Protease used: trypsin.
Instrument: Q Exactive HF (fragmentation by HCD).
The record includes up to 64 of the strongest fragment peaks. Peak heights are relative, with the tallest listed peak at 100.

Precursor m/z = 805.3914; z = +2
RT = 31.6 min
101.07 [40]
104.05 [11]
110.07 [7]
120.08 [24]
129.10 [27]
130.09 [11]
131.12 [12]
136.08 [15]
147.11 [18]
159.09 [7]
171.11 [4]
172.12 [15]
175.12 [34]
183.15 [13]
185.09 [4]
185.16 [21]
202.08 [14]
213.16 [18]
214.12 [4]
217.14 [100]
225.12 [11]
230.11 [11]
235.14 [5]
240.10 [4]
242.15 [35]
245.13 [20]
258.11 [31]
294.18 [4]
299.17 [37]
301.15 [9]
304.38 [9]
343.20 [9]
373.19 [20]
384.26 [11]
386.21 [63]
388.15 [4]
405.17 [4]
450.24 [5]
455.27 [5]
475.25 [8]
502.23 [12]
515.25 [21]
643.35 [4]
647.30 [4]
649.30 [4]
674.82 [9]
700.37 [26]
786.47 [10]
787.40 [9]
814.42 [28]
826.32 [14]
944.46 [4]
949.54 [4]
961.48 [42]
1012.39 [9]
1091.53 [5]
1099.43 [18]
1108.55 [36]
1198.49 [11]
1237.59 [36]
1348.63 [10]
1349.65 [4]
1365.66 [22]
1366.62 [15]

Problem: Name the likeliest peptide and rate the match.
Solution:
1) MIQEFFNGKEPNR (0.99)

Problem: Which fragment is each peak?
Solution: 217.14 = a2 | 386.21 = y3 | 961.48 = y8 | 101.07 = immonium Q | 1237.59 = y10 | 1108.55 = y9 | 242.15 = internal-IQ | 175.12 = y1 | 258.11 = internal-QE | 814.42 = y7 | 700.37 = y6 | 120.08 = immonium F | 1365.66 = y11 | 515.25 = y4 | 245.13 = b2 | 373.19 = b3 | 502.23 = b4 | 230.11 = internal-QE-CO | 104.05 = immonium M | 1348.63 = y11-NH3 | 674.82 = y11-NH3^2+ | 1091.53 = y9-NH3 | 944.46 = y8-NH3 | 240.10 = internal-QE-H2O | 405.17 = internal-QEF | 643.35 = y5 | 649.30 = b5

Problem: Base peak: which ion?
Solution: m/z 217.14 is assigned as a2, that is, the first 2 residues (MI), charge 1+, minus CO.